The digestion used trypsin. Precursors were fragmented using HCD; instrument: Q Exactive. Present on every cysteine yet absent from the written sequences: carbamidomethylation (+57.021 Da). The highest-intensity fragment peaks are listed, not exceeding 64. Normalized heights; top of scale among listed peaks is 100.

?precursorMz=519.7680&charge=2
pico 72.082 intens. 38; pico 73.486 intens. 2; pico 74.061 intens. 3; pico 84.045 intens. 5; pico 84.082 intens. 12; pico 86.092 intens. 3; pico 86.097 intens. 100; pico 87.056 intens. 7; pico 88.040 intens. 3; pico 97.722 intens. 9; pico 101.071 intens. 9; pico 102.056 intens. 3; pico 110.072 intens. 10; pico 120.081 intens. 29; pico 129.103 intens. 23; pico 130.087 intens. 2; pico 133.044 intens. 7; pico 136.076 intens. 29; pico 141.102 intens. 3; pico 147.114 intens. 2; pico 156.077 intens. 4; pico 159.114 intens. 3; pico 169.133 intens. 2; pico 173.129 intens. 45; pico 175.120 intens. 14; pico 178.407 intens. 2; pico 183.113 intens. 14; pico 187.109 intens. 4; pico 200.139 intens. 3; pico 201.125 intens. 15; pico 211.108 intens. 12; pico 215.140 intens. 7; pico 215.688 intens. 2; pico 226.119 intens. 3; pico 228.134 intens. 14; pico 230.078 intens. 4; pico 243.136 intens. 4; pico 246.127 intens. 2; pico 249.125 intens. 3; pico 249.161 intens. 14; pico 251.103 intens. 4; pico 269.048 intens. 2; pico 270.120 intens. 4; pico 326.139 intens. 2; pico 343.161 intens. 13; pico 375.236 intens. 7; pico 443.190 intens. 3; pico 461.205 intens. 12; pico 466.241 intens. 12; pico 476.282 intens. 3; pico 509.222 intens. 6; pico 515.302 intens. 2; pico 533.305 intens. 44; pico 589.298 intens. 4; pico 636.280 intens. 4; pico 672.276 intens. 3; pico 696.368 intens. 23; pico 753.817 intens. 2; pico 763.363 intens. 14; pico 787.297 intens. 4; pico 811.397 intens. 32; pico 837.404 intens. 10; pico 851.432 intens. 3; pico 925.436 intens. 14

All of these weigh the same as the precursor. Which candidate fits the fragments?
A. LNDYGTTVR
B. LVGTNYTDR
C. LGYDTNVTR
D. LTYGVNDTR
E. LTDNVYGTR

Option A.

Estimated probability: 99%
Ion assignments: 86.097 (Imm-L/I), 173.129 (TV-CO internal), 533.305 (y5), 72.082 (Imm-V), 811.397 (y7), 136.076 (Imm-Y), 696.368 (y6), 201.125 (TV internal), 228.134 (b2), 925.436 (y8), 183.113 (TV-H2O internal), 175.120 (y1), 343.161 (b3), 211.108 (b2-NH3), 375.236 (y3), 87.056 (Imm-N), 230.078 (ND internal), 200.139 (a2), 74.061 (Imm-T), 476.282 (y4), 88.040 (Imm-D), 326.139 (b3-NH3), 515.302 (y5-H2O)